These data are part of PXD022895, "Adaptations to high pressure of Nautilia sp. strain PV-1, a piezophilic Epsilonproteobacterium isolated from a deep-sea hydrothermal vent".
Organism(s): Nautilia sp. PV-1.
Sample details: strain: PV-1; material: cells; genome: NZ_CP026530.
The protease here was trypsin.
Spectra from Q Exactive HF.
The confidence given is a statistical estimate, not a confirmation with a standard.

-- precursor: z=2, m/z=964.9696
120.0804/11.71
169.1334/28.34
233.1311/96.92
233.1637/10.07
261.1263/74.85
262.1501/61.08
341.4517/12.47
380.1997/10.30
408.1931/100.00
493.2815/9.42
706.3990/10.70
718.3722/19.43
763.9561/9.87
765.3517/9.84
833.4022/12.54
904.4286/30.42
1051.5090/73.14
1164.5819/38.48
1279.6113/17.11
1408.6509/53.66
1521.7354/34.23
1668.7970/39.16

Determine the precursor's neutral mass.
M = (m/z − 1.00728) × 2 = 1927.925 Da.

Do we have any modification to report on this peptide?
Yes, this peptide has oxidation on M1.

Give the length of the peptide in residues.
Residue count: 16.

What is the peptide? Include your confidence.
M(+15.99)IFIEDIFADEVLDSR (firm, 99%)

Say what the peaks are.
y2 (262.1501); y6 (718.3722); y7 (833.4022); y8 (904.4286); y9 (1051.5090); y10 (1164.5819); y11 (1279.6113); y12 (1408.6509); y13 (1521.7354); y14 (1668.7970); b2 (261.1263); b3 (408.1931); b6 (765.3517); a2 (233.1311); a3 (380.1997); imm(F) (120.0804)

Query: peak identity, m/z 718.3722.
The m/z 718.3722 peak is y6, meaning the last 6 residues (EVLDSR), charge 1+.

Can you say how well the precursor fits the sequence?
We calculate m/z 964.9691, so the error is +0.5 ppm.

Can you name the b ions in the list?
b2, b3 and b6.

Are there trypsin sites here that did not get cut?
There are none.